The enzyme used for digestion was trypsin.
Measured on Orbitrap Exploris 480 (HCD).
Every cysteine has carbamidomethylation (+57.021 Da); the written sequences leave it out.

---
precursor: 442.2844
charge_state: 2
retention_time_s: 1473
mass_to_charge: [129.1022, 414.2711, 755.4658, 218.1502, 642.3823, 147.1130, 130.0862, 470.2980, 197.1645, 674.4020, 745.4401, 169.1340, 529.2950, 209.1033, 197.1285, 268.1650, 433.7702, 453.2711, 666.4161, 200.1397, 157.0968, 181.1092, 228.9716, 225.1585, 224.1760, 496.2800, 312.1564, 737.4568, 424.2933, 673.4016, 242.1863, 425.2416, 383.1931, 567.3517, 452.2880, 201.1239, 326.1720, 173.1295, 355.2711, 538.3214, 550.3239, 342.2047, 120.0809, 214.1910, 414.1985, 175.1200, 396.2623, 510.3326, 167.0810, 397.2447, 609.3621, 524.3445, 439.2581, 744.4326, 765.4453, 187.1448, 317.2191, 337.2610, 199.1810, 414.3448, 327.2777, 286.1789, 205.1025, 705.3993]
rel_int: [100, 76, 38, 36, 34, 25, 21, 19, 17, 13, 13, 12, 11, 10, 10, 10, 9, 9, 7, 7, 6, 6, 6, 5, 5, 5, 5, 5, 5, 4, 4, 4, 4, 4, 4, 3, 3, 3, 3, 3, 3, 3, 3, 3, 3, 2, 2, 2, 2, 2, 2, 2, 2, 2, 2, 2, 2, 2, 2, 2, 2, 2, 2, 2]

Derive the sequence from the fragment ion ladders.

Precursor m/z 442.2844 at 2+ works out to 882.554 Da neutral mass.

y series, C-terminal residue first, counted from water plus a proton (19.018):
y1 147.1130: +128.0952 = K
y2 218.1502: +71.0372 = A
y3 317.2191: +99.0689 = V
y4 414.2711: +97.0520 = P
y5 529.2950: +115.0239 = D
y6 642.3823: +113.0873 = L/I
y7 755.4658: +113.0835 = L/I
Step from the last y ion to MH+: 128.10 = K

b fragments, read from the N-terminus, starting with one proton (1.007):
b2 242.1863: +241.1790 = a gap consistent with K + L/I
b3 355.2711: +113.0848 = L/I
b4 470.2980: +115.0269 = D
b5 567.3517: +97.0537 = P
b6 666.4161: +99.0644 = V
b7 737.4568: +71.0407 = A
From the final b ion to the whole peptide (MH+ minus water): 128.09 = K

Peptide: KLLDPVAK | calculated mass: 882.554 Da. The steps do not tell L from I, so the letters chosen there are not shown by the ladders.

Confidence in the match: firm
Labelled peaks:
129.1022,y1-H2O
414.2711,y4
755.4658,y7
218.1502,y2
642.3823,y6
147.1130,y1
130.0862,y1-NH3
470.2980,b4
169.1340,int(PV-CO)
529.2950,y5
197.1285,int(PV)
268.1650,int(PVA)
433.7702,parent-NH3^2
453.2711,b4-NH3
666.4161,b6
200.1397,y2-H2O
225.1585,b2-NH3
224.1760,b2-H2O
312.1564,int(DPV)
737.4568,b7
242.1863,b2
425.2416,int(LDPV)
383.1931,int(DPVA)
567.3517,b5
452.2880,b4-H2O
201.1239,y2-NH3
326.1720,int(LDP)
355.2711,b3
550.3239,b5-NH3
342.2047,int(LLD)
214.1910,a2
396.2623,y4-H2O
397.2447,y4-NH3
439.2581,int(LLDP)
317.2191,y3
337.2610,b3-H2O
327.2777,a3